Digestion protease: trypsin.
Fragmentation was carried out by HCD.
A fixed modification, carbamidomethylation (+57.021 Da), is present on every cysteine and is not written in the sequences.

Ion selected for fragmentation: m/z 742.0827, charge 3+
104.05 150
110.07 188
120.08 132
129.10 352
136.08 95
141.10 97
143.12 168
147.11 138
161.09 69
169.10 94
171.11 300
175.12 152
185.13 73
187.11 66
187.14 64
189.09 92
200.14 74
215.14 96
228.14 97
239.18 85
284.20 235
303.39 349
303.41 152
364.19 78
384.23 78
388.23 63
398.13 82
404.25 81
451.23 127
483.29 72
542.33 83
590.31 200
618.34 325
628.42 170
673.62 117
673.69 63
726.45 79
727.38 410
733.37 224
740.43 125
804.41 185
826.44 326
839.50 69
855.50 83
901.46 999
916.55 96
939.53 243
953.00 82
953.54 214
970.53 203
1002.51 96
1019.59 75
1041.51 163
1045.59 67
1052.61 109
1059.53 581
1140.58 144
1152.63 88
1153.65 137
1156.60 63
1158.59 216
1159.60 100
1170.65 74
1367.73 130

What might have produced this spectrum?
VALAGASGLVGGIVGTPADMVNVR
Estimated probability: 0.99

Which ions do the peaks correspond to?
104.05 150 immonium M
110.07 188 n/a
120.08 132 n/a
129.10 352 n/a
136.08 95 n/a
141.10 97 int PA-CO
143.12 168 a2
147.11 138 n/a
161.09 69 n/a
169.10 94 int PA
171.11 300 b2
175.12 152 y1
185.13 73 int AL
187.11 66 n/a
187.14 64 n/a
189.09 92 n/a
200.14 74 n/a
215.14 96 n/a
228.14 97 int GGI
239.18 85 n/a
284.20 235 b3
303.39 349 n/a
303.41 152 n/a
364.19 78 n/a
384.23 78 n/a
388.23 63 y3
398.13 82 n/a
404.25 81 n/a
451.23 127 y8^2
483.29 72 b6
542.33 83 n/a
590.31 200 n/a
618.34 325 y5
628.42 170 n/a
673.62 117 n/a
673.69 63 n/a
726.45 79 n/a
727.38 410 n/a
733.37 224 y6
740.43 125 b9
804.41 185 y7
826.44 326 n/a
839.50 69 b10
855.50 83 n/a
901.46 999 y8
916.55 96 n/a
939.53 243 n/a
953.00 82 n/a
953.54 214 b12
970.53 203 n/a
1002.51 96 y9
1019.59 75 n/a
1041.51 163 y10-H2O
1045.59 67 n/a
1052.61 109 n/a
1059.53 581 y10
1140.58 144 y11-H2O
1152.63 88 n/a
1153.65 137 n/a
1156.60 63 n/a
1158.59 216 n/a
1159.60 100 n/a
1170.65 74 n/a
1367.73 130 y14-H2O

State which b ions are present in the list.
b2, b3, b6, b9, b10 and b12.

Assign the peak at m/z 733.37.
The peak at m/z 733.37 comes from y6, that is, the last 6 residues (DMVNVR), charge 1+.